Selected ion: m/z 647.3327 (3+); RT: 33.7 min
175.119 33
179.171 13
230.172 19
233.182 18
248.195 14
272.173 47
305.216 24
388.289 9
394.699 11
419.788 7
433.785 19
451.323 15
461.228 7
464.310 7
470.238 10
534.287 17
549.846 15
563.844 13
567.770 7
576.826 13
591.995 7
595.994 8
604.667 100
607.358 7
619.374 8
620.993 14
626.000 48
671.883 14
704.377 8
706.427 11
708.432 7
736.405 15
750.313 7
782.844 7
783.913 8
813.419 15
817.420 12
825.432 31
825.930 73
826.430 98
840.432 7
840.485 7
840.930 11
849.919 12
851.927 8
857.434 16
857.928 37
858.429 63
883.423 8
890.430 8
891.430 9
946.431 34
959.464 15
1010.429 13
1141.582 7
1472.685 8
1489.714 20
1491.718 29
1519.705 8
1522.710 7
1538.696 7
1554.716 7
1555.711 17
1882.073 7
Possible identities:
  (tmtpro)-K(tmtpro)EPYSEEM(ox)M(ox)R (fairly high, 90%)
Formula: C70[13C]14H136N16[15N]4O27S2 | Explained intensity: 16% | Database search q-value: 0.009 | Protein match: Tight junction protein 1 (Tjp1, P39447) | Protein positions: 1005-1014 | Stretches of unproven order: K1-E2, P3-Y4
Fragment assignments: y1 +R = 175.12; b2^2 +(tmtpro)-K(tmtpro)E = 433.79; b4^2 +PY = 563.84; b5^2 +S = 607.36; b6^2 +E = 671.88; b7^2 +E = 736.41; y6-CH4SO = 750.31; y8-CH4SO = 1010.43; precursor-CH4SO^3 = 626.00; intact tag = 305.22

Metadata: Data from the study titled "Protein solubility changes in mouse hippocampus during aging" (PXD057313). Taxonomy: Mus musculus. The sample: run type: fraction series; material: hippocampus; fraction: 40. Enzymatic digestion was performed using trypsin. MS instrument: Orbitrap Exploris 480 | fragmentation: HCD.